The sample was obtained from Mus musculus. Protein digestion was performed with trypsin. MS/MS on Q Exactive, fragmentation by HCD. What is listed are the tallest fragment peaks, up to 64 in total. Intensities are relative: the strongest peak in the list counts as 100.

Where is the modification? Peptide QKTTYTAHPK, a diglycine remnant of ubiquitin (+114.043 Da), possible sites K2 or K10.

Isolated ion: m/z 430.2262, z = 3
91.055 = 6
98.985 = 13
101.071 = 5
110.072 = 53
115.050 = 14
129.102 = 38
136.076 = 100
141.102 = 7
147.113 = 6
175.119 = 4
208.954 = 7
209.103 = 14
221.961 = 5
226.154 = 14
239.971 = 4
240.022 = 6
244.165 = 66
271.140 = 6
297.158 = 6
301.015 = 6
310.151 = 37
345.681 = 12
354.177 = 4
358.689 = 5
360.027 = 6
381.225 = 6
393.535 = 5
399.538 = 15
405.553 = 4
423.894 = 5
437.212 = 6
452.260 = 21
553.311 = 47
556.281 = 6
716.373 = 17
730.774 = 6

Site assignment: K2 (QK[GG]TTYTAHPK). K2, not K10, is consistent with y2 at 244.165, y4 at 452.260 and y5 at 553.311.

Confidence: 99%
Marked peaks:
- a1, 101.071
- immonium H, 110.072
- y1-H2O, 129.102
- immonium Y, 136.076
- y1, 147.113
- int AH, 209.103
- y2-H2O, 226.154
- y2, 244.165
- int TAH, 310.151
- b2-NH3, 354.177
- y6^2, 358.689
- y3, 381.225
- y4, 452.260
- y5, 553.311
- y6, 716.373